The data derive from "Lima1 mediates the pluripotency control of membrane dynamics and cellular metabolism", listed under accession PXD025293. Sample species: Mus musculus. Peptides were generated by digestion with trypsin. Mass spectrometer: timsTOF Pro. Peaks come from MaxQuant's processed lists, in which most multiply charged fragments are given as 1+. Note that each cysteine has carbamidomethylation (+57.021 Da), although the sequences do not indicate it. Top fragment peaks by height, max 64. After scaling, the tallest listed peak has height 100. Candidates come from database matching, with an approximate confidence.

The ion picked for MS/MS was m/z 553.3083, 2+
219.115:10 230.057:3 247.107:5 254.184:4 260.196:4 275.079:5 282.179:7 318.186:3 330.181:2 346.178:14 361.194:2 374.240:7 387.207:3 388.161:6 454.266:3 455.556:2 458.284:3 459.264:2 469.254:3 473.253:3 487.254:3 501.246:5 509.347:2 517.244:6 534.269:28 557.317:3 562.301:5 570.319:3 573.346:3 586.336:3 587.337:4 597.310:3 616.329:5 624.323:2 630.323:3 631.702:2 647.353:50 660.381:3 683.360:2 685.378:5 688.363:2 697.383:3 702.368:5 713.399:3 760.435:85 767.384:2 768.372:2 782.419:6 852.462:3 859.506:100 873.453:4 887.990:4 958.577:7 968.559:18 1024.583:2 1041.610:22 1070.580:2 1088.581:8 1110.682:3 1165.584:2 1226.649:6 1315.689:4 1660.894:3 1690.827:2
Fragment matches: y2 +LK 260.196 | y3 +N 374.240 | y4 +C 534.269 | y5 +L 647.353 | y6 +L 760.435 | y7 +V 859.506 | y8 +V 958.577 | b2 +M[+15.9949]V 247.107 | b3 +V 346.178 | b4 +L 459.264 | y4-NH3 517.244 | y5-NH3 630.323 | b3-CH4SO 282.179 | b7-CH4SO 782.419 | a2 219.115 | a3 318.186 | int CN 275.079 | int LLC 387.207 | int LCN 388.161 | int LLCN 501.246
Candidate: M[+15.9949]VVLLCNLK
Estimated confidence: very strong
Precursor error: -1.3 ppm
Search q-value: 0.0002
From protein: Aminoacyl tRNA synthase complex-interacting multifunctional protein 1 (Aimp1, P31230)
Position in protein: 204-212
Protein's organism: Mus musculus
Residues the ladder does not order: L8-K9